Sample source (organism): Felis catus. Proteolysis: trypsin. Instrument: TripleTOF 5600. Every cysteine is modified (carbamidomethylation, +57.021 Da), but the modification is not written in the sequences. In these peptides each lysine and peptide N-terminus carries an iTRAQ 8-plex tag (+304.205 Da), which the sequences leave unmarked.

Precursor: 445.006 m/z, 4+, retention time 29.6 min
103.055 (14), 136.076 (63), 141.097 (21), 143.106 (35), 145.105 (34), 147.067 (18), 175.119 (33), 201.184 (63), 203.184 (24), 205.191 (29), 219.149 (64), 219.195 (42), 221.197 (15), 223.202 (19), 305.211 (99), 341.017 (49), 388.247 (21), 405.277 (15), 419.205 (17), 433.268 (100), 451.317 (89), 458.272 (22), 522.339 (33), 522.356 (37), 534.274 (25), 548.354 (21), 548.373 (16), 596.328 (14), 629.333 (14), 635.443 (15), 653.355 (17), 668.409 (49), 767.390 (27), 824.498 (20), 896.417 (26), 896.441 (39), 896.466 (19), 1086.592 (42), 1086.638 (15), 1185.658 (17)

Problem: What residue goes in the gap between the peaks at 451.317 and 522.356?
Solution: Between the peaks lies a gap of 71.039, matching alanine (A), for which the residue mass is 71.037.

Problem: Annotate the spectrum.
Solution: 136.076: Y immonium | 305.211: tag ion | 405.277: a1 | 433.268: b1 | 451.317: y1 | 522.356: y2 | 596.328: b2 | 635.443: y3 | 653.355: b3 | 767.390: b4 | 896.441: b5

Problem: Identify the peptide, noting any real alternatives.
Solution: QYGNEVFLAK
Confidence: very strong
Alternatives: none close

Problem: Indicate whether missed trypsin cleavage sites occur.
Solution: No.

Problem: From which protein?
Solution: T-complex protein 1 subunit theta (CCT8, A0ABI7Y1X6), residues 172 to 181.

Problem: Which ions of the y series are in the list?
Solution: y1, y2 and y3.